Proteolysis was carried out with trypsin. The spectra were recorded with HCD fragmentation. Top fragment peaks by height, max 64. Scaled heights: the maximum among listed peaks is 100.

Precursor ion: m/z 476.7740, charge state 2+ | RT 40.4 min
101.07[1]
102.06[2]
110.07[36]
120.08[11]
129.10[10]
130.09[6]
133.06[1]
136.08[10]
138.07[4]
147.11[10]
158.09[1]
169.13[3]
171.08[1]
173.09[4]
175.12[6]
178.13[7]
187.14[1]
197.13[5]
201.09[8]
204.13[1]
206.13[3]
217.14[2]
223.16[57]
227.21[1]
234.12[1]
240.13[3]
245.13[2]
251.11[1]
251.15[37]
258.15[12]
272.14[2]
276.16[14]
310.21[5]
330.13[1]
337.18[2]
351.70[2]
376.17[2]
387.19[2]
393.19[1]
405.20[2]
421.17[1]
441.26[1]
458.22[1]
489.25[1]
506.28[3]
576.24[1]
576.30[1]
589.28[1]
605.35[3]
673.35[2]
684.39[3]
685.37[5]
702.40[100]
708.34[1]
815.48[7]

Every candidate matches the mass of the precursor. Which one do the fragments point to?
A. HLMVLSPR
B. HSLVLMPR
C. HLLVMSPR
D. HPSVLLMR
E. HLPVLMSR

E - HLPVLMSR.

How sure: confident
Peak identities: 175.12 = y1, 393.19 = y3, 506.28 = y4, 605.35 = y5, 702.40 = y6, 351.70 = y6++, 815.48 = y7, 251.15 = b2, 158.09 = y1-NH3, 245.13 = y2-NH3, 376.17 = y3-NH3, 489.25 = y4-NH3, 684.39 = y6-H2O, 685.37 = y6-NH3, 223.16 = a2, 169.13 = int(PV-CO), 197.13 = int(PV), 310.21 = int(LPV), 441.26 = int(PVLM), 110.07 = H immonium